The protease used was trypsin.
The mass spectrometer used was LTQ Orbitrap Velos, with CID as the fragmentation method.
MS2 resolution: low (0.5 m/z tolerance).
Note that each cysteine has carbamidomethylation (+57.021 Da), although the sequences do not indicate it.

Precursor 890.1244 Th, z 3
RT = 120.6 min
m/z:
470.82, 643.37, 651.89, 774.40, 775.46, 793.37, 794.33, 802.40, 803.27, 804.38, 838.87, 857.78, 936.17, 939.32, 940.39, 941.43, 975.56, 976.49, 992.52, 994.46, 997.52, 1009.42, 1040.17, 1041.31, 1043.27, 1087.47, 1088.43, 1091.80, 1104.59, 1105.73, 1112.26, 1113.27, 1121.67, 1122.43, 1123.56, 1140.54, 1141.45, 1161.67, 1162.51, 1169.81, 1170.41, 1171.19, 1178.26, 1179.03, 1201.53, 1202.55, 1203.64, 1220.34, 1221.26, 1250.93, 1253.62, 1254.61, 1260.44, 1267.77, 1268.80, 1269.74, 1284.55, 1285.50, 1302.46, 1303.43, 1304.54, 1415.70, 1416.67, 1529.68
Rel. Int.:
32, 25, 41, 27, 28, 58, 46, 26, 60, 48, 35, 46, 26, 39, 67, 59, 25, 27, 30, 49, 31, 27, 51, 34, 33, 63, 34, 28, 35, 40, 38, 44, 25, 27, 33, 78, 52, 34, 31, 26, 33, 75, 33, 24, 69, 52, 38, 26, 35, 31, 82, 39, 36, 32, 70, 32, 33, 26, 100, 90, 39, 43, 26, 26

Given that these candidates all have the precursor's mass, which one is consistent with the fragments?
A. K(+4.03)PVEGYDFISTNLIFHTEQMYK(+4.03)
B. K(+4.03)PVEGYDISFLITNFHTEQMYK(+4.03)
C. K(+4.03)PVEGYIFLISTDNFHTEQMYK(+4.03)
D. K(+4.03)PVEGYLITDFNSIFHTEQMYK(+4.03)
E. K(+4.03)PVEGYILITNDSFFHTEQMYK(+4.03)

Final answer: B, K(+4.03)PVEGYDISFLITNFHTEQMYK(+4.03). Matches (b and y ions) = 12 for A, 18 for B, 12 for C, 13 for D and 12 for E.

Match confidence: confident
Assignments: 803.27 -> y(6)+, 940.39 -> y(7)+, 1087.47 -> y(8)+, 1201.53 -> y(9)+, 1302.46 -> y(10)+, 1415.70 -> y(11)+, 838.87 -> y(13)++, 1170.41 -> y(19)++, 1220.34 -> y(20)++, 1268.80 -> y(21)++, 793.37 -> b(7)+, 1140.54 -> b(10)+, 1253.62 -> b(11)+, 1178.26 -> b(20)++, 976.49 -> b(9)-NH3+, 1122.43 -> b(10)-H2O+, 1088.43 -> y(8)+ 13C, 1141.45 -> b(10)+ 13C, 1202.55 -> y(9)+ 13C, 1254.61 -> b(11)+ 13C, 1303.43 -> y(10)+ 13C, 1416.67 -> y(11)+ 13C